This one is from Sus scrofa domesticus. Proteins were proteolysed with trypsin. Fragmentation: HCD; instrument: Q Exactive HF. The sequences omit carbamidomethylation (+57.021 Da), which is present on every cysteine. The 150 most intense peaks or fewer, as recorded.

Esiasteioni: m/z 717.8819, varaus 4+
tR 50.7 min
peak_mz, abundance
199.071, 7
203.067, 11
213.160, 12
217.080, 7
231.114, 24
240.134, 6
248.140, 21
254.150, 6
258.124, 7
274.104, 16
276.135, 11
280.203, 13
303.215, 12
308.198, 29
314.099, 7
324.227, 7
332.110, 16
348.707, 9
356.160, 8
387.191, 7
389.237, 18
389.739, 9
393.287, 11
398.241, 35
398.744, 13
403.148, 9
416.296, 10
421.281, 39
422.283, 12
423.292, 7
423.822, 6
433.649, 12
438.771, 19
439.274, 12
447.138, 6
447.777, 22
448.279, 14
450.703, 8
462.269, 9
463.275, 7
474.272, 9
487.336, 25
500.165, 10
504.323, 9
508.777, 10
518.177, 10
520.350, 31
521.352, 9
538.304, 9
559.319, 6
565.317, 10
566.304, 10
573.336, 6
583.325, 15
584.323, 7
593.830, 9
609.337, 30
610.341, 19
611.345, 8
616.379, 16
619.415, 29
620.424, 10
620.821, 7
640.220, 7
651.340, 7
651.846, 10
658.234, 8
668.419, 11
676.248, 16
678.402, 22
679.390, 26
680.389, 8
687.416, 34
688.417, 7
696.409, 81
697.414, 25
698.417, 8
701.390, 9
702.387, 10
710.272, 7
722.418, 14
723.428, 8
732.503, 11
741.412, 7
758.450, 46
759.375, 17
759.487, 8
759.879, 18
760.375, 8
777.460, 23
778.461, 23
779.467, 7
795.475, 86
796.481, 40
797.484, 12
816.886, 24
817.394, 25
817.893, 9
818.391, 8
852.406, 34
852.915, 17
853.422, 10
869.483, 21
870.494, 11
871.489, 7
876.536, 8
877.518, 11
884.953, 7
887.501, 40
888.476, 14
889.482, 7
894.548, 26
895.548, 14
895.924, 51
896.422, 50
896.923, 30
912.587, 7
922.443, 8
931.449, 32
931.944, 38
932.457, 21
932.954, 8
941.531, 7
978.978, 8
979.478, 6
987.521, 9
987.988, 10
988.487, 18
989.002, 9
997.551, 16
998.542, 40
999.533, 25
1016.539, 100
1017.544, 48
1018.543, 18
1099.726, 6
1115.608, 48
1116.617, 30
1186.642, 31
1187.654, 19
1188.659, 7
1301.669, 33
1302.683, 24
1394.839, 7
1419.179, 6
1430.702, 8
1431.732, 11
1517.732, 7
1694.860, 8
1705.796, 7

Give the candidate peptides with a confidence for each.
QFPPILVVLASADSEDAVEEAAEALRK
Conf.: 99%
Runners-up: none

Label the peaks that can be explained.
199.071 internal-SE-18, 203.067 internal-DS, 213.160 internal-LV, 217.080 internal-SE, 248.140 a(2), 258.124 b(2)-18, 274.104 internal-SAD, 276.135 b(2), 303.215 y(2), 308.198 internal-PPI, 314.099 internal-DSE-18, 324.227 internal-PIL, 332.110 internal-DSE, 356.160 b(3)-17, 403.148 internal-ADSE, 416.296 y(3), 421.281 internal-PPIL, 422.283 internal-PPIL M+1, 447.138 internal-DSED, 487.336 y(4), 508.777 y(9)(2+), 520.350 internal-PPILV, 521.352 internal-PPILV M+1, 565.317 b(5)-18, 566.304 b(5)-17, 583.325 b(5), 584.323 b(5) M+1, 593.830 y(11)(2+), 616.379 y(5), 619.415 internal-PPILVV, 620.424 internal-PPILVV M+1, 651.340 y(12)(2+), 651.846 y(12)(2+) M+1, 668.419 a(6), 678.402 b(6)-18, 679.390 b(6)-17, 680.389 b(6)-17 M+1, 687.416 y(6), 688.417 y(6) M+1, 696.409 b(6), 697.414 b(6) M+1, 698.417 b(6) M+2, 758.450 y(7), 759.375 y(14)(2+), 759.879 y(14)(2+) M+1, 760.375 y(14)(2+) M+2, 777.460 b(7)-18, 778.461 b(7)-18 M+1, 779.467 b(7)-18 M+2, 795.475 b(7), 796.481 b(7) M+1, 797.484 b(7) M+2, 816.886 y(15)(2+), 817.394 y(15)(2+) M+1, 817.893 y(15)(2+) M+2, 818.391 y(15)(2+) M+3, 852.406 y(16)(2+), 869.483 y(8)-18, 870.494 y(8)-18 M+1, 871.489 y(8)-18 M+2, 876.536 b(8)-18, 877.518 b(8)-17, 887.501 y(8), 894.548 b(8), 895.548 b(8) M+1, 895.924 y(17)(2+), 896.422 y(17)(2+) M+1, 896.923 y(17)(2+) M+2, 922.443 y(18)-18(2+), 931.449 y(18)(2+), 931.944 y(18)(2+) M+1, 978.978 y(19)-18(2+), 979.478 y(19)-18(2+) M+1, 987.988 y(19)(2+), 988.487 y(19)(2+) M+1, 998.542 y(9)-18, 1016.539 y(9), 1017.544 y(9) M+1, 1018.543 y(9) M+2, 1115.608 y(10), 1116.617 y(10) M+1, 1186.642 y(11), 1187.654 y(11) M+1, 1188.659 y(11) M+2, 1301.669 y(12), 1302.683 y(12) M+1, 1430.702 y(13), 1517.732 y(14)